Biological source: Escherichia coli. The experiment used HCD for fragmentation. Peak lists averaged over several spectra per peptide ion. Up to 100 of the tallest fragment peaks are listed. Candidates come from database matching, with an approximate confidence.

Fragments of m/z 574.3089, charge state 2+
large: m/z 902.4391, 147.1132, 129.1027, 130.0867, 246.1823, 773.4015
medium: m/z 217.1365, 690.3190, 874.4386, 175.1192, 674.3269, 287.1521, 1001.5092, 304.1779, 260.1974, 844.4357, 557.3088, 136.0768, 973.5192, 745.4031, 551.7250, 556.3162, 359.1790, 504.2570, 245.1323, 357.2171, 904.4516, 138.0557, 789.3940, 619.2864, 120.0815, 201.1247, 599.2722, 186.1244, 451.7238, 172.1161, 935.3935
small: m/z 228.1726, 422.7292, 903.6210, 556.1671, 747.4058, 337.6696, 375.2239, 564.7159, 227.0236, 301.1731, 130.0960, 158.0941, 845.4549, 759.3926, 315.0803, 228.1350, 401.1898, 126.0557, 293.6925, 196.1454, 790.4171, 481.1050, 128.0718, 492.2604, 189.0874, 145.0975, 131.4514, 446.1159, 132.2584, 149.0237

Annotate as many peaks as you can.
imm. F at 120.0815; y1-H2O at 129.1027; y1-NH3 at 130.0867; y1 at 147.1132; int(TV) at 201.1247; y2-H2O at 228.1726; y2 at 246.1823; b2 at 304.1779; b6(2+) at 337.6696; y3-H2O at 357.2171; y3 at 375.2239; y8(2+) at 422.7292; b8(2+) at 451.7238; b9-H2O(2+) at 492.2604; int(PGDTVE) at 599.2722; b6 at 674.3269; a7 at 745.4031; y7 at 747.4058; b7 at 773.4015; y8 at 844.4357; a8 at 874.4386; b8 at 902.4391; a9 at 973.5192; b9 at 1001.5092

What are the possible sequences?
1. FRPGDTVEVK - confident, 99%

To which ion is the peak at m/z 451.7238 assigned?
m/z 451.7238 is due to b8(2+), that is, the first 8 residues (FRPGDTVE), charge 2+.

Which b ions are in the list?
b2, b6, b7, b8 and b9.